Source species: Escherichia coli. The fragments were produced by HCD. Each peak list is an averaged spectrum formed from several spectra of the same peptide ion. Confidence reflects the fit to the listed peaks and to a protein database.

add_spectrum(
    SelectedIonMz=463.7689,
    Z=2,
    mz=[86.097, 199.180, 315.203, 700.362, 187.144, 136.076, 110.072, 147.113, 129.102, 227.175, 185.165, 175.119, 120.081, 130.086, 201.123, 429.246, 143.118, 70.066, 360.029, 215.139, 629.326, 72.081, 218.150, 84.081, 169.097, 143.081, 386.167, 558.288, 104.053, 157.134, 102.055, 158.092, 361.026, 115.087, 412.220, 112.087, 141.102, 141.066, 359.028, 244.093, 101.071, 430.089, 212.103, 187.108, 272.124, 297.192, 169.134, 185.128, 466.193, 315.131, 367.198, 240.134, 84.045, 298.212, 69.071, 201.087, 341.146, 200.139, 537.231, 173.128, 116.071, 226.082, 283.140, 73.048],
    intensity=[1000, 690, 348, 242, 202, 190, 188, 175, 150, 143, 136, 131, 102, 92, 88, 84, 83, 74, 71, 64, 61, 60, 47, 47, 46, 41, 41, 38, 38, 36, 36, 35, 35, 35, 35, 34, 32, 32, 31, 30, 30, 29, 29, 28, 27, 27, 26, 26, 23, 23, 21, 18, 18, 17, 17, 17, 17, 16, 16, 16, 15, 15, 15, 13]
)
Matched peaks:
| m/z | ion |
|---|---|
| 147.113 | y1 +K |
| 218.150 | y2 +A |
| 315.203 | y3 +P |
| 429.246 | y4 +N |
| 558.288 | y5 +E |
| 629.326 | y6 +A |
| 700.362 | y7 +A |
| 227.175 | b2 +LI |
| 298.212 | b3 +A |
| 129.102 | y1-18 |
| 130.086 | y1-17 |
| 200.139 | y2-18 |
| 201.123 | y2-17 |
| 297.192 | y3-18 |
| 412.220 | y4-17 |
| 199.180 | a2 |
| 115.087 | int AA-28 |
| 141.102 | int PA-28 |
| 143.081 | int AA |
| 157.134 | int IA-28 |
| 169.097 | int PA |
| 185.128 | int IA |
| 201.087 | int AE |
| 212.103 | int NP |
| 226.082 | int EN-18 |
| 244.093 | int EN |
| 272.124 | int AAE |
| 283.140 | int NPA |
| 315.131 | int AEN |
| 341.146 | int ENP |
| 386.167 | int AAEN |
| 70.066 | immonium P |
| 84.045 | immonium E-18 |
| 84.081 | immonium K-17 |
| 86.097 | immonium L/I |
| 102.055 | immonium E |
Match: LIAAENPAK
Conf.: 99%
Other contenders: none
Theoretical neutral mass: 925.5233 Da
Protein match: RNA polymerase sigma-54 factor (rpoN, P24255)
Taxon: Escherichia coli
Residues whose order the peaks leave open: none